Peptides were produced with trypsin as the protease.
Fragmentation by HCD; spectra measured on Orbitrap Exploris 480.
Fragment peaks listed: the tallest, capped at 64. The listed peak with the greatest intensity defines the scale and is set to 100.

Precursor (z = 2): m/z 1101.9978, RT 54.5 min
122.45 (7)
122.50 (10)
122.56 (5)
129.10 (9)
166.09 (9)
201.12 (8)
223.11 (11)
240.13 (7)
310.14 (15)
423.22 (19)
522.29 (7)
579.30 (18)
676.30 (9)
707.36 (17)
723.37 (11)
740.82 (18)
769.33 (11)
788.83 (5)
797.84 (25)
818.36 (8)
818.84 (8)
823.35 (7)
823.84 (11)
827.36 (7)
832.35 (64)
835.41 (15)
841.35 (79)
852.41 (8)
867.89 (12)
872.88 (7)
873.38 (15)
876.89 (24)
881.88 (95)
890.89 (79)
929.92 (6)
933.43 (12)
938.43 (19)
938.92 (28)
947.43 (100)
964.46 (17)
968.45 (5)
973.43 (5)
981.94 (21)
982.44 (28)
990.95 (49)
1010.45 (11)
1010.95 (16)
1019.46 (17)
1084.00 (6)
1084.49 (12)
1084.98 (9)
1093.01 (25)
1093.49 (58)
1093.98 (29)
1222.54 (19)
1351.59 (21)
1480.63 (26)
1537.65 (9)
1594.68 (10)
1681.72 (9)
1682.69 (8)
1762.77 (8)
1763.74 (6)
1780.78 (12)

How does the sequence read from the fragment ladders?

Precursor: m/z 1101.9978; charge: 2+; neutral mass: 2201.981 Da.

From a start of water plus a proton (19.018), the y ions read from the C-terminal end:
y1 166.09: +147.07 = F
y2 223.11: +57.02 = G
y3 310.14: +87.03 = S
y4 423.22: +113.08 = L/I
y5 522.29: +99.07 = V
y? 723.37: +201.08 = maybe N + S; order not shown
y? 852.41: +129.04 = E
The gap from the last y ion to the whole peptide (MH+) is 1350.58, which corresponds to residues not identified by this step

Starting from a proton (1.007), the b series reads from the N-terminus:
b? 579.30: +578.29 = residues not identified by this step
b? 707.36: +128.06 = Q
b? 835.41: +128.05 = Q
b? 964.46: +129.05 = E
b? 1093.49: +129.03 = E
b? 1222.54: +129.05 = E
b? 1351.59: +129.05 = E
b? 1480.63: +129.04 = E
b? 1537.65: +57.02 = G
b? 1594.68: +57.03 = G
b? 1780.78: +186.10 = maybe S + V; order not shown

From b 1594.68, y 522.29 and the neutral mass: 87.03 = S

Putting the steps together: <578.29>QQEEEEEGGSVLSGF. This is not a full sequence. L is written for L/I.

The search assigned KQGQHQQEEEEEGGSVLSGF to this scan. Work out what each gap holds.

- KQGQH: calculated 578.292, observed 578.29
Total: 2201.983 Da calculated, 2201.981 Da from the precursor.

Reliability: 99%
Labelled peaks: [(166.09, "y1"), (201.12, "internal-LS"), (223.11, "y2"), (240.13, "b2-NH3"), (310.14, "y3"), (423.22, "y4"), (522.29, "y5"), (579.30, "b5"), (676.30, "b11²⁺"), (707.36, "b6"), (723.37, "y8"), (740.82, "b12²⁺"), (769.33, "b13²⁺"), (788.83, "b14-H2O²⁺"), (797.84, "b14²⁺"), (832.35, "b15-H2O²⁺"), (835.41, "b7"), (841.35, "b15²⁺"), (852.41, "y9"), (881.88, "b16-H2O²⁺"), (890.89, "b16²⁺"), (938.43, "b17-H2O²⁺"), (938.92, "b17-NH3²⁺"), (947.43, "b17²⁺"), (964.46, "b8"), (981.94, "b18-H2O²⁺"), (982.44, "b18-NH3²⁺"), (990.95, "b18²⁺"), (1010.45, "b19-H2O²⁺"), (1010.95, "b19-NH3²⁺"), (1019.46, "b19²⁺"), (1093.49, "b9"), (1222.54, "b10"), (1351.59, "b11"), (1480.63, "b12"), (1537.65, "b13"), (1594.68, "b14"), (1762.77, "b16-H2O"), (1763.74, "b16-NH3"), (1780.78, "b16")]